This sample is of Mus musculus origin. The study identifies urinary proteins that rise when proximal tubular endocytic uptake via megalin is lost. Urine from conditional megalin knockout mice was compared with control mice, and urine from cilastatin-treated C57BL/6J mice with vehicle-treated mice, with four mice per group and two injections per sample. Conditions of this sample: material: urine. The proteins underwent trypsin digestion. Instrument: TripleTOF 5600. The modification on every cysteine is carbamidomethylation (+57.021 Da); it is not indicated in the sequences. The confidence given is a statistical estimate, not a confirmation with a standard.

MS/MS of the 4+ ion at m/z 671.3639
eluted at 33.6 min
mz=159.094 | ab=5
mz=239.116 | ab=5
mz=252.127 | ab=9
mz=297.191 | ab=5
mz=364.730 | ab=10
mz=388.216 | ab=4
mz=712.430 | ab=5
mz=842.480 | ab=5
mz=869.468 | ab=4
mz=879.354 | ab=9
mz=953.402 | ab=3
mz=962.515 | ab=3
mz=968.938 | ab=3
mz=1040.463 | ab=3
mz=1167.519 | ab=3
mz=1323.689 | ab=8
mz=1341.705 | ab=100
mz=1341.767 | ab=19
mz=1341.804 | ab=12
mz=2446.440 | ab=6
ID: LSLLERVCAEAVTTTLHQVTRER (prob. 0.60)
Fragment annotation:
1341.705  b12
1323.689  b12-H2O
712.430  b6